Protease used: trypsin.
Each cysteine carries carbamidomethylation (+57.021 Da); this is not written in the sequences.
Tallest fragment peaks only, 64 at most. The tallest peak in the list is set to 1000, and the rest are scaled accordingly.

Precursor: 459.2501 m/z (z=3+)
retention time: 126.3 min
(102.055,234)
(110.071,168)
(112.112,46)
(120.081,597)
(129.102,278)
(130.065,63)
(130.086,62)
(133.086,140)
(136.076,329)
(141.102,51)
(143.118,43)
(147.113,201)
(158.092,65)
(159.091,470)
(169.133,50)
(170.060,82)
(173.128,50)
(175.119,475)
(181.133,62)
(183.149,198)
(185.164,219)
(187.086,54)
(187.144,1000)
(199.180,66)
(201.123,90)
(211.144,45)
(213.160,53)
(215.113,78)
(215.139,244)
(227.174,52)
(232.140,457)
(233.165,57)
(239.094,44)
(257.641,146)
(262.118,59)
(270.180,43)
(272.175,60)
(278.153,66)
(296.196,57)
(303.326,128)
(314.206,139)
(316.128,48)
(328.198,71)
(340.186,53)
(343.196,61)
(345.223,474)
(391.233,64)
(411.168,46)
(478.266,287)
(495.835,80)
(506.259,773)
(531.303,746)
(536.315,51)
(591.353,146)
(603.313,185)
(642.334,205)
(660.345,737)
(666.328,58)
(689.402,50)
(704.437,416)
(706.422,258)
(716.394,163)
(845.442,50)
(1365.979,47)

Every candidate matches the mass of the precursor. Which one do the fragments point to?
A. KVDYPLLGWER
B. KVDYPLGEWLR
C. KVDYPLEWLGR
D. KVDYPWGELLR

Final answer: C, KVDYPLEWLGR.

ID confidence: 0.99
Annotated peaks: 175.119 y1 +R, 232.140 y2 +G, 345.223 y3 +L, 531.303 y4 +W, 660.345 y5 +E, 343.196 b3 +KVD, 506.259 b4 +Y, 603.313 b5 +P, 716.394 b6 +L, 845.442 b7 +E, 158.092 y1-NH3, 215.113 y2-NH3, 328.198 y3-NH3, 257.641 y4-NH3++, 642.334 y5-H2O, 211.144 b2-NH3, 478.266 a4, 316.128 internal EW, 340.186 internal PLE, 102.055 Imm-E, 136.076 Imm-Y, 159.091 Imm-W